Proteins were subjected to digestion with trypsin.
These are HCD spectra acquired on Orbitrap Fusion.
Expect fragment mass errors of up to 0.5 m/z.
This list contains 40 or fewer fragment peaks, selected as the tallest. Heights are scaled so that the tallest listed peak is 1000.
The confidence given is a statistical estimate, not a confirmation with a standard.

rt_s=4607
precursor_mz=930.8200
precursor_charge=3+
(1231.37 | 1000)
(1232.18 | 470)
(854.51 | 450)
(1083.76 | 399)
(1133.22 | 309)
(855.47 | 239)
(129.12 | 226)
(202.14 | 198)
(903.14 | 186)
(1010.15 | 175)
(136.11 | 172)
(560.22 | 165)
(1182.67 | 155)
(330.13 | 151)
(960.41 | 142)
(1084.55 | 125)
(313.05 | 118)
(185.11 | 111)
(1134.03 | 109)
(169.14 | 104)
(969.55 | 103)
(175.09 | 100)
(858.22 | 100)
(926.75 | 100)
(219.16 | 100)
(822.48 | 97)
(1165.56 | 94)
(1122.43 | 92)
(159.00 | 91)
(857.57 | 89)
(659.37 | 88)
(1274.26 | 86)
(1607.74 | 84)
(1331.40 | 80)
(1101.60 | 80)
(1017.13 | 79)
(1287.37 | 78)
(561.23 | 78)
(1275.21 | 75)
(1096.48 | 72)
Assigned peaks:
ion	m/z
y1	175.09
y8	854.51
y9	969.55
y17^2	903.14
y19^2	1010.15
y20^2	1083.76
y21^2	1133.22
y22^2	1182.67
y23^2	1231.37
b2	202.14
b3	330.13
b2-NH3	185.11
b3-NH3 or b6^2	313.05
y18^2 or b18-NH3^2	960.41
imm. Y	136.11
y8 iso1	855.47
Proposed peptides:
* SNQPVVFVDSTGRSYAIDPITLPSAR: 0.99
Mods: none | Molecular formula: C123H196N34O40 | Calculated monoisotopic mass: 2789.4348 Da | Matched intensity: 59% | Bond coverage: 10 of 25 | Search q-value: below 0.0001 | Measured neutral mass: 2789.438 Da